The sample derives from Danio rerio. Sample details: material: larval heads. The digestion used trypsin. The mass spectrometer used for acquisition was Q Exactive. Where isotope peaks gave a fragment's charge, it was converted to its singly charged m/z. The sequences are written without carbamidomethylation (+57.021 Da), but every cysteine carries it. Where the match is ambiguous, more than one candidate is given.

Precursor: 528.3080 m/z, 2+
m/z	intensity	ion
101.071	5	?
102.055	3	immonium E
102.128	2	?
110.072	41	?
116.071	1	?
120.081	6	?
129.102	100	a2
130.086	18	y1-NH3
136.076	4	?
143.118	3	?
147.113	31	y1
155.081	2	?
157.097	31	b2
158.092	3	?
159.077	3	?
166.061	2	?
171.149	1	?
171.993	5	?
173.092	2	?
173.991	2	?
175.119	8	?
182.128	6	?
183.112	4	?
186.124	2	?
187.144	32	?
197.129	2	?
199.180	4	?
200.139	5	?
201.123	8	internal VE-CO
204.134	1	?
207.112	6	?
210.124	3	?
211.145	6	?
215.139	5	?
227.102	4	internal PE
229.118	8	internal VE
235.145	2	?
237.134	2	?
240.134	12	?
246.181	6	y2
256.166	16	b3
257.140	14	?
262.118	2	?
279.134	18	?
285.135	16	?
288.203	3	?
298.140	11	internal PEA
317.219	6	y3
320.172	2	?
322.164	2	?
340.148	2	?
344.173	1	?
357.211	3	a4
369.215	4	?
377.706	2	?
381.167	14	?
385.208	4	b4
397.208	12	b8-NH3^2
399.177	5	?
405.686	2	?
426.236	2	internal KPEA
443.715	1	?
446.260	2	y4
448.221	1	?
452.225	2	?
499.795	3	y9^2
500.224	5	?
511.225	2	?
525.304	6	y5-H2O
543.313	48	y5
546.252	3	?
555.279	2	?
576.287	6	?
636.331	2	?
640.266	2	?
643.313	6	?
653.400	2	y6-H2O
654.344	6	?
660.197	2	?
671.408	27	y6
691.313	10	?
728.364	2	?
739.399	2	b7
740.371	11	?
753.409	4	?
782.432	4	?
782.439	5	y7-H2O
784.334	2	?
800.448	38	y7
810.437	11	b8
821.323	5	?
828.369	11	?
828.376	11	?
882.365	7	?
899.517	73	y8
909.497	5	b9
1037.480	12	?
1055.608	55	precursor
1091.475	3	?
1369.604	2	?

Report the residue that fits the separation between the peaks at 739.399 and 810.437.
Observed 71.038, residue mass 71.037, matched to alanine (A).

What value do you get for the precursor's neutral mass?
1054.601 Da, which is the difference m/z − 1.00728 multiplied by 2.

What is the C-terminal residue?
That is lysine (K).

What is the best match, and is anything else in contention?
  GVVEKPEAVK [99%]

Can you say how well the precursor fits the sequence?
The theoretical m/z is 528.3084, which gives an error of -0.8 ppm.

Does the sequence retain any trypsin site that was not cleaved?
No site was missed.

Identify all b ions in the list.
b2, b3, b4, b7, b8 and b9.

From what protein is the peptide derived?
Chromobox homolog 3a (HP1 gamma homolog, Drosophila) (cbx3a, F1QNF2), residues 74 to 83.